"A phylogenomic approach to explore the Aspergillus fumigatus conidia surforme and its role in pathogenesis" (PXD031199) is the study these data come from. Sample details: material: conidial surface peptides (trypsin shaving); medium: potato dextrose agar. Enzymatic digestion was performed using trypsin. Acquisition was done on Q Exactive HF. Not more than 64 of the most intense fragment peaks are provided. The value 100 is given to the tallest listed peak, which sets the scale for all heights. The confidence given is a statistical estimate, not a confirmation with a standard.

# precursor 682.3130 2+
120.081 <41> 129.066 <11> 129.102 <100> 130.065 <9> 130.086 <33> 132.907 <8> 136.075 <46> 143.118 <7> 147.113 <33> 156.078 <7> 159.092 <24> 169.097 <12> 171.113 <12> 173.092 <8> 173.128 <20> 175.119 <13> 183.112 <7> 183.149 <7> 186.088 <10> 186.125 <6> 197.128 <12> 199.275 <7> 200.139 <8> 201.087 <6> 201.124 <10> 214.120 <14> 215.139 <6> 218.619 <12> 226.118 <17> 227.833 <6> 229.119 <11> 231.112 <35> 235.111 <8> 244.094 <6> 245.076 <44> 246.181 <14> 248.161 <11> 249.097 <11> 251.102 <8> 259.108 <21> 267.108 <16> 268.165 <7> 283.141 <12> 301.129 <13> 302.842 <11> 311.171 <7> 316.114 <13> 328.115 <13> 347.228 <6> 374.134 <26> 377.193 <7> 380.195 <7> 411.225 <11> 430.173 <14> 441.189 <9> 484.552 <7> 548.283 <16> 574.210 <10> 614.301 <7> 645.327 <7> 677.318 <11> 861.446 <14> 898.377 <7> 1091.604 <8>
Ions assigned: y1-H2O at 129.102, imm. Y at 136.075, imm. F at 120.081, a2 at 231.112, y1 at 147.113, y1-NH3 at 130.086, b3 at 374.134, b2 at 259.108, y4 at 548.283, int(EHY) at 430.173, y7 at 861.446, int(DEA) at 316.114, y2 at 248.161, y3 at 411.225, b5 at 574.210, int(IEH) at 380.195
Best candidate: (-17.03)-QFDEAIEHYTK
P(correct): 99%
PTMs: cyclisation to pyroglutamate on the N-terminus | Formula: C62H86N14O21 | Calculated monoisotopic mass: 1362.6092 Da | Bond coverage: 8 of 10 | Precursor neutral mass: 1362.611 Da | Stretches of unproven order: Q1-F2, I6-E7